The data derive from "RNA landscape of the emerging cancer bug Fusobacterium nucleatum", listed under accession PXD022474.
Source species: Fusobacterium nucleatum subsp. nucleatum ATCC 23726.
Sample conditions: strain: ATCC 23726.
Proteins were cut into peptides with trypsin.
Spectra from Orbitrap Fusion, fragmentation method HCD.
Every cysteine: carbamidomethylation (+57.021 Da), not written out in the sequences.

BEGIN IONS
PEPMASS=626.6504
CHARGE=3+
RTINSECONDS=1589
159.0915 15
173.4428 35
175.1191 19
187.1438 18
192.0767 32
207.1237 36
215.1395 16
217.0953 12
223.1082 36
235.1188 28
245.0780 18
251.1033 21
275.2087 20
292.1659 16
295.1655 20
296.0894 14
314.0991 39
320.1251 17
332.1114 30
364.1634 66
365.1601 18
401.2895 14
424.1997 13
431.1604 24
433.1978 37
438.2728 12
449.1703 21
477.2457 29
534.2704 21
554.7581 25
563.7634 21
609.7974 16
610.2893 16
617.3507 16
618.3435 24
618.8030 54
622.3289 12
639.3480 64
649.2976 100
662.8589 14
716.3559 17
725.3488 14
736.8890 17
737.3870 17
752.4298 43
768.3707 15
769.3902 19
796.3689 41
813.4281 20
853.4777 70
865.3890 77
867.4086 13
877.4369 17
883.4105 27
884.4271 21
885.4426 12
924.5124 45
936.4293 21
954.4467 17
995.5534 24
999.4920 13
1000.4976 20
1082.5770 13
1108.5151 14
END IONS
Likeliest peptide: [+26.0157]-AHEIGDFSAATLSNYKK
Est. probability: 0.85
Alternatives: none of these - 0.15
PTMs: an acetaldehyde adduct on the N-terminus
Theoretical neutral mass: 1876.9319 Da
Precursor mass error: -1.4 ppm
Explained intensity: 58%
Backbone bonds with an ion: 13 of 16
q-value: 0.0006
Source protein: FAD dependent oxidoreductase (fixC, D5REM2)
Location: 335-351
Species: Fusobacterium nucleatum
Precursor neutral mass: 1876.929 Da
Residues whose order the peaks leave open: A1-H2, S13-N14
Assignments: TL-CO internal (187.1438), a2 (207.1237), TL internal (215.1395), b2 (235.1188), y2 (275.2087), YK internal (292.1659), GDF internal (320.1251), b3 (364.1634), b8-H2O++ (433.1978), y3 (438.2728), b4 (477.2457), b5 (534.2704), b11-H2O++ (554.7581), b11++ (563.7634), y5-NH3 (622.3289), y5 (639.3480), b6 (649.2976), y6 (752.4298), a7 (768.3707), b7 (796.3689), y15-H2O++ (813.4281), y7 (853.4777), b8-H2O (865.3890), b8 (883.4105), y8 (924.5124), b9-H2O (936.4293), b9 (954.4467), y9 (995.5534), y10 (1082.5770), b11-H2O (1108.5151)